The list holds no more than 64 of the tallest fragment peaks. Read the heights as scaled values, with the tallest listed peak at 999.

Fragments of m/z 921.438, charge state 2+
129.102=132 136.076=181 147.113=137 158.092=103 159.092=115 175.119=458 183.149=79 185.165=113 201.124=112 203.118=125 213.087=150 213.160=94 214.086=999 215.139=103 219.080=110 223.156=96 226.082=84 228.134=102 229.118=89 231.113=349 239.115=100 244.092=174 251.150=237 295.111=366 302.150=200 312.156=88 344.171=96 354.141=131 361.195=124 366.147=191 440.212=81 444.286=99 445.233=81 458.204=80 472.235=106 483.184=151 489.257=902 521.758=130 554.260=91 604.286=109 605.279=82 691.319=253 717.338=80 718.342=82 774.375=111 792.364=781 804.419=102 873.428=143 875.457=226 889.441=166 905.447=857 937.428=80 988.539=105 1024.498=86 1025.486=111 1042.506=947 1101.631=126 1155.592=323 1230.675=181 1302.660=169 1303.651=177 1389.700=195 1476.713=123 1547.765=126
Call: YMASSFLHLTSDQWR (prob. 85%)
Elemental formula: C83H120N22O24S
Matched intensity: 59%
Neutral mass: 1840.861 Da
Order not fixed by the main ion series: Y1-M2
Marked peaks:
136.076	immonium Y
158.092	y1-NH3
159.092	immonium W
175.119	y1
215.139	LT internal
223.156	LH-CO internal
244.092	DQ internal
251.150	LH internal
295.111	b2
344.171	y2-NH3
361.195	y2
366.147	b3
472.235	y3-NH3
489.257	y3
521.758	y8^2+
604.286	y4
691.319	y5
774.375	y13^2+
792.364	y6
905.447	y7
937.428	b8
1024.498	y8-H2O
1025.486	y8-NH3
1042.506	y8
1155.592	y9
1302.660	y10
1389.700	y11
1476.713	y12
1547.765	y13

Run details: The sample was digested using trypsin. MS/MS on Q Exactive, fragmentation by HCD.